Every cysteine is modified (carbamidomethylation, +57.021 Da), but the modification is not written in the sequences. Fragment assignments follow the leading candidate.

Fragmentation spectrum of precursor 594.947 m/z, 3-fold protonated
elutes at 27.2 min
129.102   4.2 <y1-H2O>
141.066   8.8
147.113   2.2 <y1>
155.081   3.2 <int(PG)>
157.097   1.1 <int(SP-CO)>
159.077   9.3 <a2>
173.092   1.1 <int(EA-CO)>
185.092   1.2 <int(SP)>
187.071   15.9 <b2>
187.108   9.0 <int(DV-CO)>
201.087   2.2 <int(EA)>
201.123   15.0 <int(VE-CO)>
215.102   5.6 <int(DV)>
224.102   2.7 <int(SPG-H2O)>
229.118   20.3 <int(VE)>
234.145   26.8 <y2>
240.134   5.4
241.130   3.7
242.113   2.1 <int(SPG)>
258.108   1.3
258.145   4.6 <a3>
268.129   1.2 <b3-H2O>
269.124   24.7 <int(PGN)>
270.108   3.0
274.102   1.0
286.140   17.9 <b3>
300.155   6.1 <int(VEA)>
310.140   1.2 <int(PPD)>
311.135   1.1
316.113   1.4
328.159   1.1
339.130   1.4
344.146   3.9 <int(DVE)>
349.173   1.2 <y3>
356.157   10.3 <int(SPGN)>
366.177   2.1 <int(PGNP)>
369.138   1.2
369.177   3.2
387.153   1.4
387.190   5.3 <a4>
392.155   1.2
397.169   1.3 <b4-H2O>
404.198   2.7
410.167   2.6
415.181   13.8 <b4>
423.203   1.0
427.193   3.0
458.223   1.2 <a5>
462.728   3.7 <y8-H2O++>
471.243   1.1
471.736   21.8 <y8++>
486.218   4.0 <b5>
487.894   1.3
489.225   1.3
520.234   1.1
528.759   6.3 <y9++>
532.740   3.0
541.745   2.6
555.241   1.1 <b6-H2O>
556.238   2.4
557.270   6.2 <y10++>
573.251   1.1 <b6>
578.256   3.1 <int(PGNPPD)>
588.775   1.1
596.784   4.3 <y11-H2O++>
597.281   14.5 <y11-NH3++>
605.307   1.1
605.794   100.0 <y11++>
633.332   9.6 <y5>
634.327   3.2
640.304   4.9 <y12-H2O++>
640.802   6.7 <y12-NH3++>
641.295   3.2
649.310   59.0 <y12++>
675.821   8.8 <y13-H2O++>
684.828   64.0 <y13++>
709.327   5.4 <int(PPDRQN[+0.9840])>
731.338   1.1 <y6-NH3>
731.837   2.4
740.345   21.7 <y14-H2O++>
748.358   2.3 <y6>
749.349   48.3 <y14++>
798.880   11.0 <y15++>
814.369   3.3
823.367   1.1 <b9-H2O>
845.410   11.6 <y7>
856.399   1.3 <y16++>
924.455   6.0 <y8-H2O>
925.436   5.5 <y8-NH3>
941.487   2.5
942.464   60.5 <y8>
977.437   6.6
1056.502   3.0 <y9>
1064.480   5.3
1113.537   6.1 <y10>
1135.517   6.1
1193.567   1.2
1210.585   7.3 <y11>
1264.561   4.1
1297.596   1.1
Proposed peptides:
#1 ADVEASPGNPPDRQN[+0.9840]SK - 90%
#2 ADVEASPGNPPDRQ[+0.9840]NSK - 10%
The site of the modification is ambiguous.
Modifications: deamidation on N15; Share of listed intensity explained: 88%; Protein match: Transmembrane protein 51 (TMEM51, Q9NW97); Protein positions: 177-193; Neutral mass: 1781.819 Da; Order taken from the database: R13-Q14

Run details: Species: Homo sapiens. Enzyme: trypsin. Precursors were fragmented using HCD.